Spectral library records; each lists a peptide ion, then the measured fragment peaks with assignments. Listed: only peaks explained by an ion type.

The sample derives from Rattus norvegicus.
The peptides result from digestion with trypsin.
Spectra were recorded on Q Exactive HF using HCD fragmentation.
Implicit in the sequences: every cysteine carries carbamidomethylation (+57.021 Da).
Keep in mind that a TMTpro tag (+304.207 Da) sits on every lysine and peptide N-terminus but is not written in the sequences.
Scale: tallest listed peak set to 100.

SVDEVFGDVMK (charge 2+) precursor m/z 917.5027
120.0810 : 57 = imm F
305.2141 : 86 = tag ion
344.1449 : 9 = internal VDE
392.2462 : 56 = b1
451.3195 : 100 = y1
491.3151 : 10 = b2
582.3599 : 31 = y2
606.3414 : 49 = b3
681.4288 : 20 = y3
707.3895 : 16 = a4
735.3839 : 57 = b4
806.4569 : 10 = a5
834.4518 : 30 = b5
853.4774 : 12 = y5
1000.5448 : 9 = y6
1153.5675 : 23 = b8
Confidence: 0.99

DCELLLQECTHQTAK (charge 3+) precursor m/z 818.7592
305.2141 : 50 = tag ion
392.2466 : 14 = a1
403.1644 : 14 = internal CEL
420.2411 : 35 = b1
451.3197 : 99 = y1
522.3570 : 50 = y2
580.2715 : 11 = b2
623.4047 : 72 = y3
681.3195 : 11 = a3
709.3148 : 79 = b3
734.4363 : 16 = y4-NH3
751.4624 : 27 = y4
794.4039 : 17 = a4
822.3986 : 100 = b4
888.5226 : 16 = y5
907.4873 : 12 = a5
935.4827 : 90 = b5
1048.5667 : 37 = b6
1176.6263 : 11 = b7
Confidence: 0.99

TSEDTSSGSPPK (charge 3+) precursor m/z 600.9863
145.0607 : 7 = internal SG
157.0972 : 6 = internal SP-CO
185.0920 : 5 = internal SP
199.0712 : 6 = internal SE-H2O
217.0816 : 5 = internal SE
274.6895 : 37 = y2 2+
305.2140 : 43 = tag ion
323.2157 : 41 = y3 2+
406.2616 : 24 = b1
451.3194 : 70 = y1
475.2833 : 7 = b2-H2O
493.2936 : 12 = b2
548.3723 : 100 = y2
594.3419 : 5 = a3
622.3364 : 27 = b3
645.4255 : 30 = y3
719.3519 : 4 = b4-H2O
737.3631 : 46 = b4
820.3994 : 7 = b5-H2O
838.4117 : 9 = b5
907.4312 : 7 = b6-H2O
925.4426 : 5 = b6
1069.4924 : 4 = b8
Confidence: 0.99